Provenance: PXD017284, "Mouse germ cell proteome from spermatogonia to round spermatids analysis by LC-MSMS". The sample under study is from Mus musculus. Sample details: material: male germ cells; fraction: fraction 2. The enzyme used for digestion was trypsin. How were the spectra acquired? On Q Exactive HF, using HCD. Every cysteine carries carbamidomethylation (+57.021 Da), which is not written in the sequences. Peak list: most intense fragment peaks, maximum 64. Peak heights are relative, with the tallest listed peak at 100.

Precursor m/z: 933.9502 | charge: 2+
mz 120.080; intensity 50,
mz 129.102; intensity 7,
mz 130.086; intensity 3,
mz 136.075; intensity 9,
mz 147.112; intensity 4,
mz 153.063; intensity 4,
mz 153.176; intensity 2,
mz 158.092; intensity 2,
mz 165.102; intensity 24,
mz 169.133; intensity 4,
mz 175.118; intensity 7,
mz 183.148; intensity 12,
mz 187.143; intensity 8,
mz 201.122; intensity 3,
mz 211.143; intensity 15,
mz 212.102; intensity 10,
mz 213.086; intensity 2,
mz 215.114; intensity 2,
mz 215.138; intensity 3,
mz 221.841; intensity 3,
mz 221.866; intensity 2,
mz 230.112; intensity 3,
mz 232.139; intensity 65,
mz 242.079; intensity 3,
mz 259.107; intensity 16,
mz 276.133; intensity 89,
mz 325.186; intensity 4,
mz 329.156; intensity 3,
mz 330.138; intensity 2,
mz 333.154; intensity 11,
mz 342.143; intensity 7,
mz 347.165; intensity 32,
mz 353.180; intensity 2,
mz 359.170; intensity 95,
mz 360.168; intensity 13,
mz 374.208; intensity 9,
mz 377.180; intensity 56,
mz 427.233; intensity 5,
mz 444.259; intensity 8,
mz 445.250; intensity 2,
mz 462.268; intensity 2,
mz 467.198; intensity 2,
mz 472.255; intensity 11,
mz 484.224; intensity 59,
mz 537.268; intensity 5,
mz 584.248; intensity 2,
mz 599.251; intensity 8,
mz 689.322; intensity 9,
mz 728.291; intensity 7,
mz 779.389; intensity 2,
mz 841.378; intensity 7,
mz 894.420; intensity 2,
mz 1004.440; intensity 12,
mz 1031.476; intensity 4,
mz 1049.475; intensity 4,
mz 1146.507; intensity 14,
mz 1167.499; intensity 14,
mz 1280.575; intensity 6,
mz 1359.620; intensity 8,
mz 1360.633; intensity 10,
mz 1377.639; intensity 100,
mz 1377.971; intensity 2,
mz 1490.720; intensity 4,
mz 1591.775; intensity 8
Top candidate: FQTIPLYYIEDHN[+0.9840]GR, probability 99%
Modifications: deamidation on N13 | Chemical formula: C86H123N21O26 | Explained intensity: 84% | Bond coverage: 13 of 14 | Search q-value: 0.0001 | Protein: MKIAA0187 protein (Bms1, Q6ZQH0) | Location: 958-972 | Precursor neutral mass: 1865.886 Da
Identified fragments:
ion	m/z
F immonium	120.080
Y immonium	136.075
y1-NH3	158.092
y1	175.118
internal IP-CO	183.148
internal TI-CO	187.143
internal IP	211.143
internal QT-H2O	212.102
y2-NH3	215.114
internal TI	215.138
internal QT	230.112
y2	232.139
b2-NH3	259.107
b2	276.133
y3-H2O	329.156
y3-NH3	330.138
y3	347.165
b3-H2O	359.170
internal PLY	374.208
b3	377.180
y4-NH3	467.198
b4-H2O	472.255
y4	484.224
internal PLYY	537.268
y9^2	584.248
y5	599.251
y11^2	689.322
y6	728.291
internal PLYYIE	779.389
y7	841.378
y8	1004.440
y9	1167.499
y10	1280.575
y11-H2O	1359.620
y11-H2O iso1	1360.633
y11	1377.639
y12	1490.720
y13	1591.775